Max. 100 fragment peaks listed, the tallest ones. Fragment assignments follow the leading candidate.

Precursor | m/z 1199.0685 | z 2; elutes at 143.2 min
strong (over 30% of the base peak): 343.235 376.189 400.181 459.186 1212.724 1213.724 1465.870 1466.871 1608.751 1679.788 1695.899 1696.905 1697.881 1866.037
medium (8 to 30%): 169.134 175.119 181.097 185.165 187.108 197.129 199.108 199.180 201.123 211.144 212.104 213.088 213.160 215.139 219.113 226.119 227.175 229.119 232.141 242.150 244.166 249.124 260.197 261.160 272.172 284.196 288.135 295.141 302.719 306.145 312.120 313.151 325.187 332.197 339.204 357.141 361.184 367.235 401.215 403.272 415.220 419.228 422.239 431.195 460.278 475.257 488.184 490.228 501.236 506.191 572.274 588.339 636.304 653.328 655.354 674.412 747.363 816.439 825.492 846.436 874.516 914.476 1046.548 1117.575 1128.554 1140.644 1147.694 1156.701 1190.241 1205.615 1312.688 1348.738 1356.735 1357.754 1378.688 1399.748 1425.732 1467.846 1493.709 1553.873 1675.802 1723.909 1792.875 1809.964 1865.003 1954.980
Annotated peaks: y1 = 175.119, y2 = 232.141, y3 = 361.184, y4 = 490.228, y7 = 747.363, y8 = 846.436, y10 = 1046.548, y11 = 1117.575, y13 = 1378.688, y14 = 1493.709, y15 = 1608.751, y16 = 1679.788, y17 = 1792.875, b5 = 506.191, y5-NH3 = 572.274, b4-H2O = 357.141, b5-H2O = 488.184
Proposed sequence: SASEMVLADDNFASIVSAVEEGR
Confidence: 0.99
Modifications: none
Calculated monoisotopic mass: 2396.1166 Da
Precursor error: +2.5 ppm
Intensity explained: 17%
Bond coverage: 14 of 22
From protein: Calcium-transporting ATPase (sca-1, G5EEK8)
Position in protein: 730-752

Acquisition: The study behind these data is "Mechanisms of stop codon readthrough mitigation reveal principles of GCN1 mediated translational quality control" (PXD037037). The study's record names Caenorhabditis elegans and Homo sapiens. For digestion, trypsin was used. Fragment spectra were generated by HCD and measured on Q Exactive HF.